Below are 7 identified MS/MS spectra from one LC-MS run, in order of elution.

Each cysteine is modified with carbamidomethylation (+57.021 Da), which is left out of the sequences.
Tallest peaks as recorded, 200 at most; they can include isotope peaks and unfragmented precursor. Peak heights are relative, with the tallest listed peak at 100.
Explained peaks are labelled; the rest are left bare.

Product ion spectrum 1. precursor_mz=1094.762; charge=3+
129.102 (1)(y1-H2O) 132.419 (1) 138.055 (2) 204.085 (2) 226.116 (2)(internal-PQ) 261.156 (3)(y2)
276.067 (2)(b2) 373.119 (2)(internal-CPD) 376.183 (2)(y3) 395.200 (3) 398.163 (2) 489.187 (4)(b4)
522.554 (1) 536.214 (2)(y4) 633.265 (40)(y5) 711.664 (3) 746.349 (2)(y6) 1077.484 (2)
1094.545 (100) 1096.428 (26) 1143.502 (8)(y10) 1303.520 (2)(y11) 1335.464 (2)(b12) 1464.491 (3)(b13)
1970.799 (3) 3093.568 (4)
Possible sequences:
- CDGRPQCSDGSDEINCQCPDGQLPCDNK - 90%

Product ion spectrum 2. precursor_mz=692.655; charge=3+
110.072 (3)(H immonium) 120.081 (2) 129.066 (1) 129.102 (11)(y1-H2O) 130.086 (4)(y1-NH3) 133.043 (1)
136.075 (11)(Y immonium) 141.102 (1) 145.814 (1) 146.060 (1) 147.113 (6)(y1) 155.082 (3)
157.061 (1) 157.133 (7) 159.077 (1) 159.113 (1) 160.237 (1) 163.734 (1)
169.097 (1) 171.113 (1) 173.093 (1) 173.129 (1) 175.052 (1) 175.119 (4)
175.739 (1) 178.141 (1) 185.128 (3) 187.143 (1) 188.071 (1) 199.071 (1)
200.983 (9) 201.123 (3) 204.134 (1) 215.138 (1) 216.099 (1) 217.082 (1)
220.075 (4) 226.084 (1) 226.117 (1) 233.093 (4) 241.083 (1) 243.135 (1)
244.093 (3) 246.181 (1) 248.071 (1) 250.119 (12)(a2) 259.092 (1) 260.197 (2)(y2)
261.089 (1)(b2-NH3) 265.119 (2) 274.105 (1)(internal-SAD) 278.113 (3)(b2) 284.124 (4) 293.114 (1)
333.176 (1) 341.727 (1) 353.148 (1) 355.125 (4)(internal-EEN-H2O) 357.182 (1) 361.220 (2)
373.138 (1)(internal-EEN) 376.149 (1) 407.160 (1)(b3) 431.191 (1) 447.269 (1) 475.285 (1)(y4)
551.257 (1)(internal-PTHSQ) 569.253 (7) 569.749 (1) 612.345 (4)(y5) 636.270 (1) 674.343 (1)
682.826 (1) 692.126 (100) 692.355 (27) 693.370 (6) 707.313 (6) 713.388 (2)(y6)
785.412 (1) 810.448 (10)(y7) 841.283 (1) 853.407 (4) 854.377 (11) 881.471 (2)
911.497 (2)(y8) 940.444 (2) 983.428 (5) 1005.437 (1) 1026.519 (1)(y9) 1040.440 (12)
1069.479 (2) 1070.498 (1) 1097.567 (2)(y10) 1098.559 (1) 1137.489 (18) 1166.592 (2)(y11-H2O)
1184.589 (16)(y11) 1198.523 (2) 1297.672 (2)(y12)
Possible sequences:
- NYEENEISADTPTHSQIK - 99%
Probable co-eluting peptide: CSPGEFACDVSR, 2+, precursor 692.79. Ions: 175.119 -> y1, 248.071 -> b2, 361.220 -> y3, 707.313 -> y6, 854.377 -> y7, 983.428 -> y8, 1040.440 -> y9

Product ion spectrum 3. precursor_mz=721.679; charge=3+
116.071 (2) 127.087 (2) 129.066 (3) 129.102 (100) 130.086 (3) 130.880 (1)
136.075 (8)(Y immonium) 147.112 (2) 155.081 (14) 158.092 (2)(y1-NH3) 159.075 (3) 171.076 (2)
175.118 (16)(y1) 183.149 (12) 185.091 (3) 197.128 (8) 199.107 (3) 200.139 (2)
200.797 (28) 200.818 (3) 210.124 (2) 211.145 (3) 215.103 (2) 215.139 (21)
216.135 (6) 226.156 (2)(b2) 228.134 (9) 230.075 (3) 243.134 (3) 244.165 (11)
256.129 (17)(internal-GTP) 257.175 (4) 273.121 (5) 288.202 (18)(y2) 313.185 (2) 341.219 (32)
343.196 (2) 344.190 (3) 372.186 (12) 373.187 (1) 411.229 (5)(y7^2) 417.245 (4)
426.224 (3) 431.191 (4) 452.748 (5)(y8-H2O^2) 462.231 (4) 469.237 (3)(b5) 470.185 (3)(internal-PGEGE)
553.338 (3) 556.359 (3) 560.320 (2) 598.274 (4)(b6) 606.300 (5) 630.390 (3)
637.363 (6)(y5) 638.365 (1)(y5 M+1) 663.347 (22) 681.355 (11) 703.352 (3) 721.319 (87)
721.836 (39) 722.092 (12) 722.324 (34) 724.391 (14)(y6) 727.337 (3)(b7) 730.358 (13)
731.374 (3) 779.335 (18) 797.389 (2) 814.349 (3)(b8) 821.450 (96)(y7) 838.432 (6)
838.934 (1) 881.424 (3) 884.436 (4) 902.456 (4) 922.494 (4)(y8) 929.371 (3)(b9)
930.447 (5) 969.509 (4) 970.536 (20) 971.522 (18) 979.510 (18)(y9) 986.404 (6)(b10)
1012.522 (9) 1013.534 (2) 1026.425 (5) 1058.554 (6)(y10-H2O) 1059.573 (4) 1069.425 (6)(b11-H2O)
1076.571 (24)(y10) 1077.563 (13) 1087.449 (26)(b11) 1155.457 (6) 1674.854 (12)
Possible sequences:
- KPGEGEESDGTPGTPSSVYLR - 99%

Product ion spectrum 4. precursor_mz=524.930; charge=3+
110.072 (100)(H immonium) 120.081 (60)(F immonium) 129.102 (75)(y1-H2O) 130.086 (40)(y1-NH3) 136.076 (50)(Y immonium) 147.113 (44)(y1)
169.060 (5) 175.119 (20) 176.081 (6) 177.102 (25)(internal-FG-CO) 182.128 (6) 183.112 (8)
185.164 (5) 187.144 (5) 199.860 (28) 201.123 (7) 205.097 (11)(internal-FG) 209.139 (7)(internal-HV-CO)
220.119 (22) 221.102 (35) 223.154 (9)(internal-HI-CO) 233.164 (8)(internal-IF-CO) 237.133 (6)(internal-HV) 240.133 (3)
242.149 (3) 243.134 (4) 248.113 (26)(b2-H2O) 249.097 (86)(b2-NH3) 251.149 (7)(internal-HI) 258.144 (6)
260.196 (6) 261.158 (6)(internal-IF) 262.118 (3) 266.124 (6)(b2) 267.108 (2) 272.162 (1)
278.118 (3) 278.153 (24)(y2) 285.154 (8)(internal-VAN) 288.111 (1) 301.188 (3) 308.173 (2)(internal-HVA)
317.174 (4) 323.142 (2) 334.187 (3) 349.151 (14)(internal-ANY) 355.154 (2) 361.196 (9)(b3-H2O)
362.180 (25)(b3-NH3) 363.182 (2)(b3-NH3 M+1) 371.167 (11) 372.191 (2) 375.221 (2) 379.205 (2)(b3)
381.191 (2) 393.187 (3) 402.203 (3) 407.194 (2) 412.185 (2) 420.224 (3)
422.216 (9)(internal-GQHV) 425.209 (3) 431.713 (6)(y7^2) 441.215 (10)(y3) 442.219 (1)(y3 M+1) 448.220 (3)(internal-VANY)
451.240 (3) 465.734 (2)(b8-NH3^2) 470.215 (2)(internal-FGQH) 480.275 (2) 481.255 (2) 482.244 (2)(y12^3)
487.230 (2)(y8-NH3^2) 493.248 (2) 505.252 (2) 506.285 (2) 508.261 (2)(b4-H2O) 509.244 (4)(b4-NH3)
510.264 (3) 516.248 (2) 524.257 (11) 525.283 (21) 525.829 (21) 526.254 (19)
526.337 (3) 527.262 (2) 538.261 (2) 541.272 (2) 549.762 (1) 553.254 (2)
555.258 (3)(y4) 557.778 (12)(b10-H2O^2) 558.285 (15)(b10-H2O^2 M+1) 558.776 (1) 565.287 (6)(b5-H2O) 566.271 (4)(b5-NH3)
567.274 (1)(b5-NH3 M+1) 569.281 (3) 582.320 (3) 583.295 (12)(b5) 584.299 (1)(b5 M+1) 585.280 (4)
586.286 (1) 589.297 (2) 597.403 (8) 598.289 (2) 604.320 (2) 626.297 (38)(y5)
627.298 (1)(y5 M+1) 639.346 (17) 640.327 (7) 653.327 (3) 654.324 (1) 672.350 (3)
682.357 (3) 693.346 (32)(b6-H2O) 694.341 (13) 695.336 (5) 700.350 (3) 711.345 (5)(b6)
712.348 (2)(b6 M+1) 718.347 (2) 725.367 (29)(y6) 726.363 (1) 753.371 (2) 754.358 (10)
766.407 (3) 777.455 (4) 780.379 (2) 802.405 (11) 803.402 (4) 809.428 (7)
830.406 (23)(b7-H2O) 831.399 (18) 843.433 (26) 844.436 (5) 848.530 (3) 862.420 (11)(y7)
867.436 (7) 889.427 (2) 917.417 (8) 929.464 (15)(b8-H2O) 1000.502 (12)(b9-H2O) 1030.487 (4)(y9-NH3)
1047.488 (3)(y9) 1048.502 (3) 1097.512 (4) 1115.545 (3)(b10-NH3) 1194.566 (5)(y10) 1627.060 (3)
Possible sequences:
- QHIFGQHVANYMK - 99%

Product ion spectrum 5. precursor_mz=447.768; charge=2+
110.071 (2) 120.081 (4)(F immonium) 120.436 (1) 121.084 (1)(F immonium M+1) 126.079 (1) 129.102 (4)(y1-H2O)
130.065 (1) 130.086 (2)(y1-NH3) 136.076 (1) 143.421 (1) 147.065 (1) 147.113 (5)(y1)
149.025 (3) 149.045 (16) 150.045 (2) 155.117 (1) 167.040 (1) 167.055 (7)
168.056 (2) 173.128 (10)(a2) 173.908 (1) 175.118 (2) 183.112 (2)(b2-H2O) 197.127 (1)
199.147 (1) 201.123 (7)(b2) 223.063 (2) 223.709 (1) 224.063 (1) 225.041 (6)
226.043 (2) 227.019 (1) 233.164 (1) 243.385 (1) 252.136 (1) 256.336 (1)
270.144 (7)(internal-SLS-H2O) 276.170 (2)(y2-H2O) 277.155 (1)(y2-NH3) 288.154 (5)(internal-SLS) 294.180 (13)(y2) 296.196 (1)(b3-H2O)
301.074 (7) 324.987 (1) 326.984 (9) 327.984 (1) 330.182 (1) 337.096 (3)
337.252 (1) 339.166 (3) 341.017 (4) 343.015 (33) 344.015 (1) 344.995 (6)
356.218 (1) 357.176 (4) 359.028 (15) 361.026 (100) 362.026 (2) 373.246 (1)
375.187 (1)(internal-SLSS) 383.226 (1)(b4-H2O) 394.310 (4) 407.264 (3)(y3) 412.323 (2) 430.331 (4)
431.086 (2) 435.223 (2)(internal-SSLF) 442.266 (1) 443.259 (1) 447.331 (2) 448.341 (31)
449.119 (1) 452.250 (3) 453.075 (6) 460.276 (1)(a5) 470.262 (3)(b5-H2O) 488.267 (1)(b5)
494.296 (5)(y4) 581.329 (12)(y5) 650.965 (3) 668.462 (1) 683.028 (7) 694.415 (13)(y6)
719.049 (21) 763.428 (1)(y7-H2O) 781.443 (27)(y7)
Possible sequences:
- ISLSSLFK - 99%

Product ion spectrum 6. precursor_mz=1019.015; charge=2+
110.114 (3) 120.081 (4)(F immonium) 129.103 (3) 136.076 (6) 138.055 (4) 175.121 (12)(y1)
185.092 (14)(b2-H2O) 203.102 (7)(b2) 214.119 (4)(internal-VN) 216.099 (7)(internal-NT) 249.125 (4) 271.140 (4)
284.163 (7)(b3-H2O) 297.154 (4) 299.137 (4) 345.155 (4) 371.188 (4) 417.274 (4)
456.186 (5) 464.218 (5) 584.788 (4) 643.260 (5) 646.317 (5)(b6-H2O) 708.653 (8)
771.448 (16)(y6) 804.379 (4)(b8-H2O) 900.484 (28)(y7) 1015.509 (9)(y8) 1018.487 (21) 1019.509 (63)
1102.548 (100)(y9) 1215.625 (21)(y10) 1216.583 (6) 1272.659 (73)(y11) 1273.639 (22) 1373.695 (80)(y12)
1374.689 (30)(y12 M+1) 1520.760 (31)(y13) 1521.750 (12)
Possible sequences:
- TTVNTFTGISDELQNQLR - 99%

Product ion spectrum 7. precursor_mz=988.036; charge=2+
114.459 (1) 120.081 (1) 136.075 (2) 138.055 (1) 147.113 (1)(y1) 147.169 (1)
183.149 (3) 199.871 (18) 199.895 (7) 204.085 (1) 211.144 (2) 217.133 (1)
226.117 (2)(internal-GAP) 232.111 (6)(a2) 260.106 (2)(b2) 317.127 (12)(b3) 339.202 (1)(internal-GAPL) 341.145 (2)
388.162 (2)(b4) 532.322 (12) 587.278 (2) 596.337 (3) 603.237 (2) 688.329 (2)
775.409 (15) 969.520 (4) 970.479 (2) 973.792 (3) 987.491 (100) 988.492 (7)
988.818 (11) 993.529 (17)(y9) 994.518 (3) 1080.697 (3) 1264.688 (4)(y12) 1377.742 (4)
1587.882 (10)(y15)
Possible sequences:
- CVGAPLIASLPHLLGAEEK - 90%

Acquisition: Sample origin: Apis mellifera. The protease here was trypsin. These spectra were measured on Q Exactive.